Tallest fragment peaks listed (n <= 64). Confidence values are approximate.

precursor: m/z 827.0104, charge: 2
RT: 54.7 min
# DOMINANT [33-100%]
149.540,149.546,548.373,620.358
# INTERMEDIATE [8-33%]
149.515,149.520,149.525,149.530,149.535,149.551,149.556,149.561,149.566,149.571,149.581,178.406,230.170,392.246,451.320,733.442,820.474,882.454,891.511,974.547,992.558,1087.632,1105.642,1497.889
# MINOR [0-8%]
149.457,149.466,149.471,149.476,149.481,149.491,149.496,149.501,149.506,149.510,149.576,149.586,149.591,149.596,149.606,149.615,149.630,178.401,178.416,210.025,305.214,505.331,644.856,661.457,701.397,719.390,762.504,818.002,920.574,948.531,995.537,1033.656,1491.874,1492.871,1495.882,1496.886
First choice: (+304.21)-SIDISATIPK(+304.21) (confidence 0.99)
Mods: a TMTpro tag on the N-terminus and a TMTpro tag on K10 | Formula: C62[13C]14H131N13[15N]4O22 | Calculated monoisotopic mass: 1652.0006 Da | Precursor mass error: +3.4 ppm | Share of listed intensity explained: 38% | Bond coverage: 9 of 9 | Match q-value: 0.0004 | Source protein: Condensin complex subunit 2 (NCAPH, Q15003) | Protein positions: 92-101 | Measured neutral mass: 1652.006 Da
Peak labels: tag ion at 305.214, b1 at 392.246, y1 at 451.320, b2 at 505.331, y2 at 548.373, b3 at 620.358, y3 at 661.457, b4 at 733.442, y4 at 762.504, precursor-H2O++ at 818.002, b5 at 820.474, b6 at 891.511, y6 at 920.574, b7-H2O at 974.547, b7 at 992.558, y7 at 1033.656, b8-H2O at 1087.632, b8 at 1105.642

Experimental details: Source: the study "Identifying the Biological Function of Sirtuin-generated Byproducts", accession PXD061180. Organism of origin: Homo sapiens. The sample: strain: HCT116; material: cell lysate; extract: soluble fraction after 48-58 °C heat gradient; multiplexed treatments: water control, O-acetyl-ADP-ribose, ADP-ribose, nicotinamide, NAD, AMP (1 mM each). Enzyme: trypsin. Run on Orbitrap Fusion Lumos, fragmented with HCD.